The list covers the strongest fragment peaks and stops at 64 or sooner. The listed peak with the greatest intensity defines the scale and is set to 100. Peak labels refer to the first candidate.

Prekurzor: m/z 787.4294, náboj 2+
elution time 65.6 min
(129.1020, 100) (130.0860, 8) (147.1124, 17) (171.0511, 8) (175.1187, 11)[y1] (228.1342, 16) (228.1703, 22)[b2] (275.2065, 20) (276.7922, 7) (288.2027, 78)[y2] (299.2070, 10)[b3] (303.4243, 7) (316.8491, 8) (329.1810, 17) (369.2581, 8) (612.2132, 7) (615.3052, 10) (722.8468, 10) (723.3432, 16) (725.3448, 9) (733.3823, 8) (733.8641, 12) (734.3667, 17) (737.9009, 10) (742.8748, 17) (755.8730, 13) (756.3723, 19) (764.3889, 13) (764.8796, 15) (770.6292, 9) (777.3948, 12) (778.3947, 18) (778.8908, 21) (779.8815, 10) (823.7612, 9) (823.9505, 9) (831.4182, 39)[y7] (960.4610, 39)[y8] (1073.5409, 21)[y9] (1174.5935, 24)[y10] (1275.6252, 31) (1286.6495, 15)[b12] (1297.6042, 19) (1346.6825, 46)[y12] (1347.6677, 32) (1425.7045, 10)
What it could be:
1. VKATTLEGEEIDIR (confidence 99%)
Chemical formula: C67H116N18O25 | Calculated monoisotopic mass: 1572.8359 Da | Backbone bonds with an ion: 8 of 13 | Source protein: Peptide deformylase (def, A0ABN3Z844) | Protein positions: 129-142 | Order taken from the database: V1-K2, G8-D12

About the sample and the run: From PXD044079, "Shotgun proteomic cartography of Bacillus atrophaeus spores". The specimen is from Bacillus atrophaeus ATCC 9372. Recorded for this sample: strain: ATCC 9372; material: spores; extract: SDS-PAGE single band, trypsin digest. Proteins were digested with trypsin. Which instrument? Q Exactive HF.